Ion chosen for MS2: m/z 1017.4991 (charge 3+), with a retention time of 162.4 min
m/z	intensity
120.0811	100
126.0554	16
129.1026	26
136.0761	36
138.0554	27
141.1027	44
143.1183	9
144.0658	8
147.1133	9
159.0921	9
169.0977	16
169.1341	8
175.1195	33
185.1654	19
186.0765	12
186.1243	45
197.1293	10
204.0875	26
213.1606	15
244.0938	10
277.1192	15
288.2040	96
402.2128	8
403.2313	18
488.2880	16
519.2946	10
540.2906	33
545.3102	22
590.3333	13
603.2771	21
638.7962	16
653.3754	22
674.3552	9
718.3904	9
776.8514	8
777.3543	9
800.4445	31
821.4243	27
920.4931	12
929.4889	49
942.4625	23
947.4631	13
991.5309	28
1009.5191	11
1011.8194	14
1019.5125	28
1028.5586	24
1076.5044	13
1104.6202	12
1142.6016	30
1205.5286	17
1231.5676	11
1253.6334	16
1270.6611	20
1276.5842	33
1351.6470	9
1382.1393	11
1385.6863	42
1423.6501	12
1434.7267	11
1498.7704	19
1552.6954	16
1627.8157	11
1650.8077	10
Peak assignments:
ion	m/z
y(1) +R	175.1195
y(2) +I	288.2040
y(3) +D	403.2313
y(4) +H	540.2906
y(5) +L	653.3754
y(6) +F	800.4445
y(7) +E	929.4889
y(8) +V	1028.5586
y(9) +N	1142.6016
y(10) +Q	1270.6611
y(11) +D	1385.6863
y(12) +I	1498.7704
y(13) +E	1627.8157
y(24)(2+)	1351.6470
b(1) +[+57.0215]-K	186.1243
b(4) +YGL	519.2946
b(5) +A	590.3333
b(7) +GA	718.3904
b(9) +ND	947.4631
b(10) +E	1076.5044
b(11)(2+) +E	603.2771
b(12) +A	1276.5842
b(12)(2+)	638.7962
b(13) +F	1423.6501
b(14) +E	1552.6954
b(14)(2+)	776.8514
b(24)(2+)	1382.1393
y(10)-NH3	1253.6334
precursor-NH3(3+)	1011.8194
internal DQ	244.0938
internal FE	277.1192
F immonium	120.0811
Y immonium	136.0761
b(14)(2+) M+1	777.3543
Proposed peptide: [+57.0215]-KYGLAGANDEEAFEIDQNVEFLHDIR
Certainty: about even, 60%
Other possibilities: K[+57.0215]YGLAGANDEEAFEIDQNVEFLHDIR - less likely, 25%
Same sequence; the site is what is uncertain.
Source protein: glutathione transferase (692631, Q7Z1E3); Protein positions: 74-99

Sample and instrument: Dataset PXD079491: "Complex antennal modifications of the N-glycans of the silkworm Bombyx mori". Species of origin: Bombyx mori. Silkworm proteins, HILIC-enriched and trypsin-digested in solution (or gel bands in-gel digested), run on an Ultimate 3000 nano-HPLC with PepMap precolumn and a Q Exactive HF by LC-MS/MS. Sample conditions: extract: HILIC glycopeptide enrichment, trypsin in-solution digest. Cleavage enzyme: trypsin. Instrument used: Q Exactive HF. Fragmentation used: HCD.